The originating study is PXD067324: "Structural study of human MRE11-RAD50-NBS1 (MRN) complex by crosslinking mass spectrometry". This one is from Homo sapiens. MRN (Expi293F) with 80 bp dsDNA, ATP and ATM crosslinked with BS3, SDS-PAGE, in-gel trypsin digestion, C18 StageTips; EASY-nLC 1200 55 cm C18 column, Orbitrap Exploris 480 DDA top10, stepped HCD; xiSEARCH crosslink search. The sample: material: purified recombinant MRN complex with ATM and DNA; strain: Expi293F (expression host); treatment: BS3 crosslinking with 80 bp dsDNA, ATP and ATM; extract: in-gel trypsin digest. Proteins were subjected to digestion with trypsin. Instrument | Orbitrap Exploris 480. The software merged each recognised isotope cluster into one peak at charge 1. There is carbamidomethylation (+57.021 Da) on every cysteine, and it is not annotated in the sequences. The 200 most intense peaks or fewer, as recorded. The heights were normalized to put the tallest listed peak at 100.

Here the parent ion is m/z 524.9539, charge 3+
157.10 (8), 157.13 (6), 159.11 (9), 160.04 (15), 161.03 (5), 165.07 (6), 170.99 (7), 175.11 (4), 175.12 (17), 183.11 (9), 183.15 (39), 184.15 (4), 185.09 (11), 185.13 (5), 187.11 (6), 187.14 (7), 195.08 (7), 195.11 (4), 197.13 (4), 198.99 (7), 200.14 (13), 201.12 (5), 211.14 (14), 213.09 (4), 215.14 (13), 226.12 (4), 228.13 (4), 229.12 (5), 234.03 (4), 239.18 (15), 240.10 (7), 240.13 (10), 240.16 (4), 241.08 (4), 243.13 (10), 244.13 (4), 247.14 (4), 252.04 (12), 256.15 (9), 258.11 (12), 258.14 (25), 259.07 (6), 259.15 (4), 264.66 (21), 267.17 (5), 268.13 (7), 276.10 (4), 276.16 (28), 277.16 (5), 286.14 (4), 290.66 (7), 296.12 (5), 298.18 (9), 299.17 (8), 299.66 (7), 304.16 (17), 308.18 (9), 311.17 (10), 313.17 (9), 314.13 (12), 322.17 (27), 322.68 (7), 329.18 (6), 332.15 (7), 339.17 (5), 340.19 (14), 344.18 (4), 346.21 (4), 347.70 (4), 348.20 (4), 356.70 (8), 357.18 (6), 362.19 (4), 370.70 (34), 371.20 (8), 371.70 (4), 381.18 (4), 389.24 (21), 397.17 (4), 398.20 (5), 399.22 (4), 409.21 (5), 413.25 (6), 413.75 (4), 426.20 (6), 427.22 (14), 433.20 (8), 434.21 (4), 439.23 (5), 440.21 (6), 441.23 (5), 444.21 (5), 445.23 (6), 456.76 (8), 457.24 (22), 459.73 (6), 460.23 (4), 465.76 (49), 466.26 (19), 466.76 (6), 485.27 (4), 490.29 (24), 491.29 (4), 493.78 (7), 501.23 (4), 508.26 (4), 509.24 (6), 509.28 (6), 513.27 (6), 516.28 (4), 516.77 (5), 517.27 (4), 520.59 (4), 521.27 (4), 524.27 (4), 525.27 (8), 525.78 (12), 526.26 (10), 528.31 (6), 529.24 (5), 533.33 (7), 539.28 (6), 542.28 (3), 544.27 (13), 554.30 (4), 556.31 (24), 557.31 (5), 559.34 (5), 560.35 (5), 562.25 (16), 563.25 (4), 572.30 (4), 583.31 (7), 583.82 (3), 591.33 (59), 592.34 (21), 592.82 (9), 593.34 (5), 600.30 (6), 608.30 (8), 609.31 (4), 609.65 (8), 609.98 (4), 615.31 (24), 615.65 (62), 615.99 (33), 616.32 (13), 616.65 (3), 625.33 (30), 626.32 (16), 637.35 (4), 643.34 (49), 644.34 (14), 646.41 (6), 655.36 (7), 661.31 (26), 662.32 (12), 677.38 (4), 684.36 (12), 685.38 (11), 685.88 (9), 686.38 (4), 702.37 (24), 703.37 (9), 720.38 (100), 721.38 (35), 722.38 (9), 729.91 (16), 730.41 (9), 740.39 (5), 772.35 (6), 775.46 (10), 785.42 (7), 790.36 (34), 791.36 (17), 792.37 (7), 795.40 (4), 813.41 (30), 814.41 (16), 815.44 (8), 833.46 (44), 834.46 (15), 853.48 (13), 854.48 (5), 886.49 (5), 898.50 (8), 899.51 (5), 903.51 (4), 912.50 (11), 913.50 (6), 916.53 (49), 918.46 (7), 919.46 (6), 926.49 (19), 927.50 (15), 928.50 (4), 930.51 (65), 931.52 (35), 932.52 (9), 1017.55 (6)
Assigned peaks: y2 (276.16), y3 (389.24), y4 (490.29), y5 (591.33), y6 (720.38), y7 (833.46), y8 (930.51), y8 2+ (465.76), y9 (1017.55), y9 2+ (509.28), b2 (200.14), b3 (329.18), b4 (457.24), b4 2+ (229.12), b5 (556.31), b6 (643.34), b6 2+ (322.17), b7 (740.39), b7 2+ (370.70), b8 (853.48), y2-H2O (258.14), y6-H2O (702.37), y8-H2O (912.50), y8-H2O 2+ (456.76), b2-NH3 (183.11), b3-H2O (311.17), b4-H2O (439.23), b4-NH3 (440.21), b5-NH3 (539.28), b6-H2O (625.33), b6-H2O 2+ (313.17), b7-NH3 2+ (362.19), a5 (528.31), SP-CO internal (157.10), VS-CO internal (159.11), PL-CO internal (183.15), SP internal (185.09), VS internal (187.11), TL-CO internal (187.14), TL-H2O internal (197.13), PL internal (211.14), TL internal (215.14), QV internal (228.13), EQ-H2O internal (240.10), LE internal (243.13), EQ internal (258.11), SPL internal (298.18), ETT-H2O internal (314.13), ETT internal (332.15), EQV-H2O internal (339.17), PLE internal (340.19), LET internal (344.18), EQV internal (357.18), SPLE internal (427.22), PLET internal (441.23), EQVS internal (444.21), LETT internal (445.23), KEQV internal (485.27), PLETT internal (542.28), PLETTL internal (655.36), PL-CO internal iso1 (184.15), y2-H2O iso1 (259.15), y2 iso1 (277.16), b6 2+ iso1 (322.68), b7 2+ iso1 (371.20), b7 2+ iso2 (371.70), y8 2+ iso1 (466.26), y8 2+ iso2 (466.76), y4 iso1 (491.29), b5 iso1 (557.31), y5 iso1 (592.34), y5 iso2 (593.34), b6 iso1 (644.34), y6-H2O iso1 (703.37), y6 iso1 (721.38), y6 iso2 (722.38), y7 iso1 (834.46), b8 iso1 (854.48), y8-H2O iso1 (913.50), y8 iso1 (931.52), y8 iso2 (932.52)
Peptide matches:
* AKEQVSPLETTLEK [almost certain]
Modified residues: none | Precursor error: -0.5 ppm | Neutral mass: 1571.840 Da | Termini: one end was not made by the enzyme